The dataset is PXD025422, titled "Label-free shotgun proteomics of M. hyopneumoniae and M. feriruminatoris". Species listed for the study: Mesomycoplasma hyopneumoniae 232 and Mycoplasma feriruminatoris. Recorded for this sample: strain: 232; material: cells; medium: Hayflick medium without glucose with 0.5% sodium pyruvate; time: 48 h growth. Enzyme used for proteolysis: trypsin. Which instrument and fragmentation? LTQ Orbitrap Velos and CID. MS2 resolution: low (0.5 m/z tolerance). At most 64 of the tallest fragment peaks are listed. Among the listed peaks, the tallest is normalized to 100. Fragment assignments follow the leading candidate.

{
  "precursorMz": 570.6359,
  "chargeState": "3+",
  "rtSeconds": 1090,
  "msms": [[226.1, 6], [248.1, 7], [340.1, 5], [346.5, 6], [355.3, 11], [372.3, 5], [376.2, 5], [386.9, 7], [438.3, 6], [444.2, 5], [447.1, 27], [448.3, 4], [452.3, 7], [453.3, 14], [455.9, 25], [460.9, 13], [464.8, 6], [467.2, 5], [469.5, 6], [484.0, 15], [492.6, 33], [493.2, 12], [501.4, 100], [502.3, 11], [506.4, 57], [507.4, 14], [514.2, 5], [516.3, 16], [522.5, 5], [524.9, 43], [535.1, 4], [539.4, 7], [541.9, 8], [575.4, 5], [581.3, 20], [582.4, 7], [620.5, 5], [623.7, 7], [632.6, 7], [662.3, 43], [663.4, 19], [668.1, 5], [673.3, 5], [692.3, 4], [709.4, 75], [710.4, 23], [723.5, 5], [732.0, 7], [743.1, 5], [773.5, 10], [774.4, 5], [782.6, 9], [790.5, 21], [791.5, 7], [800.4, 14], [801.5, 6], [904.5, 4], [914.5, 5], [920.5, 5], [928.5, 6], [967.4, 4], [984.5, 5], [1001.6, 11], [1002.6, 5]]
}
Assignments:
- y2 +TK, 248.1
- y3 +Q, 376.2
- y5 +QA, 575.4
- y6 +S, 662.3
- y7 +Q, 790.5
- y8 +N, 904.5
- y9 +P, 1001.6
- y9^2, 501.4
- y13^2, 743.1
- b2 +KP, 226.1
- b4 +QV, 453.3
- b5 +Q, 581.3
- b6 +Q, 709.4
- b6^2, 355.3
- b8 +PN, 920.5
- b8^2, 460.9
- b9^2 +Q, 524.9
- b13^2, 732.0
- b6-NH3, 692.3
- b14-H2O^2, 773.5
- b9-NH3^2 or b9-H2O^2, 516.3
- b14^2 or y14-H2O^2, 782.6
- b5 M+1, 582.4
- y6 M+1, 663.4
- b6 M+1, 710.4
- y9 M+1, 1002.6
Interpretation: KPQVQQPNQSQAQTK (confidence 0.99)
Mods: none
Theoretical neutral mass: 1708.8856 Da
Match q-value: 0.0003
Organism: Mesomycoplasma hyopneumoniae
Measured neutral mass: 1708.886 Da